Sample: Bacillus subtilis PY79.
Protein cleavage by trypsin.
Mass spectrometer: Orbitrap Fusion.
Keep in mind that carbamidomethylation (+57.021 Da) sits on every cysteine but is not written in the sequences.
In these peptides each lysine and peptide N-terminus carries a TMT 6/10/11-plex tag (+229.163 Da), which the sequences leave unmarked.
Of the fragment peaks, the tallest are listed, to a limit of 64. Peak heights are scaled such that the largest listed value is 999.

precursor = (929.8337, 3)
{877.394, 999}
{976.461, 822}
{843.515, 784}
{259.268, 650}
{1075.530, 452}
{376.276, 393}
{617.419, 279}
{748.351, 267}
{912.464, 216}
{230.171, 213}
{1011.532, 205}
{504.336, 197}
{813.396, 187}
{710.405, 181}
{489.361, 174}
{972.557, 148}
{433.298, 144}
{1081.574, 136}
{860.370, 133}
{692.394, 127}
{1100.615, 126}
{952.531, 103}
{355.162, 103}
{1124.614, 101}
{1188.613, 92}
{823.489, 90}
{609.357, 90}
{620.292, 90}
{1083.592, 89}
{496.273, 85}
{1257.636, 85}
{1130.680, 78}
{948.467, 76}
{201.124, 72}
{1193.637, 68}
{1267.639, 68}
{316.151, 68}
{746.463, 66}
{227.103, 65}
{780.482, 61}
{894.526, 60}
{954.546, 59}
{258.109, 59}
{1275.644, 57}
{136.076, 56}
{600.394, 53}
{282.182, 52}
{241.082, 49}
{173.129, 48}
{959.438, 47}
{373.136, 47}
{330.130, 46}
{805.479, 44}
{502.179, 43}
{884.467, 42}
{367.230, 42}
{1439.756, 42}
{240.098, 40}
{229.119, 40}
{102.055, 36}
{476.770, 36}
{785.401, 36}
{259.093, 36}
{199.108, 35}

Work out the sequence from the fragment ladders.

The uncharged mass of the precursor at m/z 929.8337 (3+) is 2786.479 Da.

The y ions, taken from the C-terminus, build up from water plus a proton (19.018):
y1 376.276: +357.258 = K(+229.16)
y2 489.361: +113.085 = L/I
y3 617.419: +128.058 = Q
y4 746.463: +129.044 = E
y5 843.515: +97.052 = P
y6 972.557: +129.042 = E
y7 1100.615: +128.058 = Q
Last y ion to MH+: 1686.87 = a gap of unknown composition

Here is the b series, read from the N-terminus and starting from a proton (1.007):
b(n) 620.292: +619.285 = a gap of unknown composition
b(n) 748.351: +128.059 = Q
b(n) 877.394: +129.043 = E
b(n) 976.461: +99.067 = V
b(n) 1075.530: +99.069 = V
b(n) 1188.613: +113.083 = L/I
b(n) 1275.644: +87.031 = S

From b 1275.644, y 1100.615 and the neutral mass: 412.23 = a gap of unknown composition

Combined: <619.285>QEVVLS<412.23>QEPEQLK. These steps give only the mass of each gap. Mass does not tell L from I, so L stands for either.

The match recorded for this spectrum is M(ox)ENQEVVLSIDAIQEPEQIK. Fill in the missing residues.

(tmt)-M(ox)EN accounts for the 619.285 gap (calc. 619.284).
IDAI accounts for the 412.23 gap (calc. 412.232).
Calculated mass 2786.478 Da; observed 2786.479 Da.

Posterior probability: 0.99
Assignments:
  102.055 imm. E
  173.129 LS-CO internal
  199.108 EP-CO internal
  201.124 LS internal
  227.103 EP internal
  229.119 EV internal
  230.171 cleaved tag
  240.098 QE-H2O internal
  258.109 QE internal
  316.151 SID internal
  355.162 QEP internal
  376.276 y1
  489.361 y2
  600.394 y3-NH3
  617.419 y3
  620.292 b3
  746.463 y4
  748.351 b4
  813.396 b5-CH4SO
  843.515 y5
  860.370 b5-NH3
  877.394 b5
  912.464 b6-CH4SO
  948.467 a6
  954.546 y6-H2O
  959.438 b6-NH3
  972.557 y6
  976.461 b6
  1011.532 b7-CH4SO
  1075.530 b7
  1083.592 y7-NH3
  1100.615 y7
  1124.614 b8-CH4SO
  1188.613 b8
  1257.636 b9-H2O
  1275.644 b9
  1439.756 b11-CH4SO